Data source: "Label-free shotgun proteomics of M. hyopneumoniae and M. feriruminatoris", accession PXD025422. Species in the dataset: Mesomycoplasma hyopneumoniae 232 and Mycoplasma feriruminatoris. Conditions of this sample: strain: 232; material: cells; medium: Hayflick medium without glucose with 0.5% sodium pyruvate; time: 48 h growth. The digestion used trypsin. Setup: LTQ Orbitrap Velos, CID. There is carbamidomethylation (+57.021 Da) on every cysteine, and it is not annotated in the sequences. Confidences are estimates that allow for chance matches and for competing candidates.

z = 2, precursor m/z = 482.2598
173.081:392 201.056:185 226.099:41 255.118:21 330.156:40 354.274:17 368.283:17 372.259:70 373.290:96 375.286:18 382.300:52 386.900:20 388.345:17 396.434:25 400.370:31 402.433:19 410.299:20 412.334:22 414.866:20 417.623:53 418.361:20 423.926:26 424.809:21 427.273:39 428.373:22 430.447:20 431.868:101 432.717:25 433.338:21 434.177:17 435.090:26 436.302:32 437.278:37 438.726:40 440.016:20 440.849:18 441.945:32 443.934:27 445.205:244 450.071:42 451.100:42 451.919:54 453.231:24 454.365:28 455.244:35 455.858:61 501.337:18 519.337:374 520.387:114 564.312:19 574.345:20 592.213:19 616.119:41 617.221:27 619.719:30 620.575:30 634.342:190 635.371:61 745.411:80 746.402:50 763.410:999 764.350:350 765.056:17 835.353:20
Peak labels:
y3: 372.259
y4: 519.337
y5: 634.342
y6: 763.410
b3: 330.156
b4: 445.205
y6-H2O: 745.411
y6-NH3: 746.402
Leading candidate: TVEDFPKK, very high
Modified residues: none; Molecular formula: C44H70N10O14; Monoisotopic mass: 962.5073 Da; Precursor mass error: -2.3 ppm; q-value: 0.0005; Species: Mesomycoplasma hyopneumoniae; Measured neutral mass: 962.505 Da; Stretches of unproven order: T1-V2, P6-K8